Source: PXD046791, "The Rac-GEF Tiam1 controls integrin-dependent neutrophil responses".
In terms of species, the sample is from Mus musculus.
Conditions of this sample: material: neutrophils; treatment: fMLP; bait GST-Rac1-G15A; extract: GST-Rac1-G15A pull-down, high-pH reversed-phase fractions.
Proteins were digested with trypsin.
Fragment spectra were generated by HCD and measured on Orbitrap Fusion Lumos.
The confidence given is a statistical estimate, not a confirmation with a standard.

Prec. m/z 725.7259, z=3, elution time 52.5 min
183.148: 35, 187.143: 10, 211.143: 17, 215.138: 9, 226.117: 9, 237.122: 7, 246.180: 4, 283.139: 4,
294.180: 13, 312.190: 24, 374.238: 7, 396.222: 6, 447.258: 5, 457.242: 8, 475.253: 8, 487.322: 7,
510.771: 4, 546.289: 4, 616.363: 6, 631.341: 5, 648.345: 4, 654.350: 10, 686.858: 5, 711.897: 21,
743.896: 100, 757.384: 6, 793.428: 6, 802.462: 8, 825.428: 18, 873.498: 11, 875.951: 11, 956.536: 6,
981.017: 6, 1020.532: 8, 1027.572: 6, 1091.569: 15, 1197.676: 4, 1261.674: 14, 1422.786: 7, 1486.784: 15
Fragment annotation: 246.180 (y2 +VK), 374.238 (y4 +GA), 487.322 (y5 +I), 616.363 (y6 +E), 802.462 (y7 +K(+58.01)), 873.498 (y8 +A), 1020.532 (y9 +M(+15.99)), 510.771 (y9++), 1091.569 (y10 +A), 546.289 (y10++), 1261.674 (y12 +GL), 631.341 (y12++), 1486.784 (y14 +PQ), 743.896 (y14++), 825.428 (y15++ +Y), 875.951 (y16++ +T), 981.017 (y18++ +PI), 654.350 (y18+++), 215.138 (b2 +LT), 312.190 (b3 +P), 956.536 (y9-CH4SO), 1027.572 (y10-CH4SO), 1197.676 (y12-CH4SO), 686.858 (y13-NH3++), 1422.786 (y14-CH4SO), 711.897 (y14-CH4SO++), 793.428 (y15-CH4SO++), 294.180 (b3-H2O), 187.143 (a2), 183.148 (PI-CO internal), 211.143 (PI internal), 226.117 (PQ internal), 283.139 (PQG internal), 396.222 (PQGL internal), 475.253 (PITY internal)
Shortlist: {"LTPITYPQGLAM(+15.99)AK(+58.01)EIGAVK": "75%"}
Neutral mass: 2174.156 Da